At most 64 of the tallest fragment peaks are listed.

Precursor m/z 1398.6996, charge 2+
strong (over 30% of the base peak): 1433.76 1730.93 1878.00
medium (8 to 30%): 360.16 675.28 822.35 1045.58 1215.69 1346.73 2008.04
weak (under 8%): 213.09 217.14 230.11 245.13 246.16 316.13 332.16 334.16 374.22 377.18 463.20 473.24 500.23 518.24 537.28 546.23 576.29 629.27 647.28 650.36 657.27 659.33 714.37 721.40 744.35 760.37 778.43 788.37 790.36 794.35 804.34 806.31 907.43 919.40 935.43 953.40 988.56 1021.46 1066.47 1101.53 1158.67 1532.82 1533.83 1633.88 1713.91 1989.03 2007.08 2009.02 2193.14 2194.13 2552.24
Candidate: LMPDFWEFPTVSMGLGPLGAIYQAR
Confidence: high
Alternatives: nothing close
Modifications: none | Error: +1.1 ppm | Cleavages seen: 19 of 24 | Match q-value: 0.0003 | Protein's organism: Streptomyces rimosus | Observed mass: 2795.385 Da | Stretches of unproven order: L1-M2, P3-F5, P17-L18, A24-R25
Annotation:
* 213.09 = internal PD
* 217.14 = a2
* 245.13 = b2
* 246.16 = y2
* 316.13 = internal WE
* 334.16 = internal FW
* 360.16 = internal PDF
* 374.22 = y3
* 463.20 = internal FWE
* 537.28 = y4
* 546.23 = internal PDFW
* 650.36 = y5
* 675.28 = internal PDFWE
* 721.40 = y6
* 778.43 = y7
* 790.36 = b6
* 822.35 = internal PDFWEF
* 919.40 = b7
* 988.56 = y9
* 1045.58 = y10
* 1066.47 = b8
* 1158.67 = y11
* 1215.69 = y12
* 1346.73 = y13
* 1433.76 = y14
* 1532.82 = y15
* 1633.88 = y16
* 1713.91 = y17-NH3
* 1730.93 = y17
* 1878.00 = y18
* 1989.03 = y19-H2O
* 2193.14 = y20
* 2552.24 = y23

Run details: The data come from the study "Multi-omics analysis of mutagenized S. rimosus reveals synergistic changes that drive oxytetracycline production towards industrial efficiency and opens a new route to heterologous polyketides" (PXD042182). Source species: Streptomyces rimosus subsp. rimosus. Conditions of this sample: material: cells. The peptides come from proteins digested with trypsin. The mass spectrometer was Q Exactive HF. Where isotope peaks gave a fragment's charge, it was converted to its singly charged m/z.